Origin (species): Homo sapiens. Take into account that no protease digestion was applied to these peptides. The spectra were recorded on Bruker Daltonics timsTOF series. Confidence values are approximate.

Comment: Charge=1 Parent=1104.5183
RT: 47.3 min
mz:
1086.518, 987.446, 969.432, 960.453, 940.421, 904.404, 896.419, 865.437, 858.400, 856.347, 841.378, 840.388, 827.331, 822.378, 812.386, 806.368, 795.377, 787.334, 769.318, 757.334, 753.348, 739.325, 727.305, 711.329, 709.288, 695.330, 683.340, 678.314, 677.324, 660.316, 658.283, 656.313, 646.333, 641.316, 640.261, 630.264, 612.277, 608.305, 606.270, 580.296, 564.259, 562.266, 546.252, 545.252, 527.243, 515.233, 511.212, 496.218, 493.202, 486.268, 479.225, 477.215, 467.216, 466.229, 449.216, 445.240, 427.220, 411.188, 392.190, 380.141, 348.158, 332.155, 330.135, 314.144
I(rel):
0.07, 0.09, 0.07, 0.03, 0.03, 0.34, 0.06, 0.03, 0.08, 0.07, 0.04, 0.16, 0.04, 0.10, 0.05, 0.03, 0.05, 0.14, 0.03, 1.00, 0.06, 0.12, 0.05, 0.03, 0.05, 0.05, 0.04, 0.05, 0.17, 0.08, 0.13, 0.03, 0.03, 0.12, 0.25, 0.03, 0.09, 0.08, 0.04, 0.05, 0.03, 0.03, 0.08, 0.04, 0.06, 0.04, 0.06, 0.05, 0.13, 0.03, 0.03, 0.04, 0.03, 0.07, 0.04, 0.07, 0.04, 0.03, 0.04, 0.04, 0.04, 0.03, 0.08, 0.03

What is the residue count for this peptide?
The peptide has 9 residues.

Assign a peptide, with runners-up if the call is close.
LSFPYSYEV
Estimated probability: 0.99

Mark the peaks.
314.14 is internal SFP-H2O | 332.16 is internal SFP | 348.16 is internal PYS | 380.14 is internal SYE | 445.24 is b4+ | 511.21 is internal PYSY | 608.31 is b5+ | 640.26 is internal PYSYE | 677.32 is b6-H2O+ | 695.33 is b6+ | 739.33 is y6-H2O+ | 757.33 is y6+ | 840.39 is b7-H2O+ | 841.38 is b7-H2O+ iso1 | 858.40 is b7+ | 904.40 is y7+ | 969.43 is b8-H2O+ | 987.45 is b8+ | 1086.52 is p-H2O+

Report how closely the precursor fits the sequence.
The expected m/z is 1104.5248, making the error -5.9 ppm.

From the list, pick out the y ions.
y6 and y7.

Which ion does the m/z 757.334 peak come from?
mz=757.334; ion=y6+; description=the last 6 residues (PYSYEV), charge 1+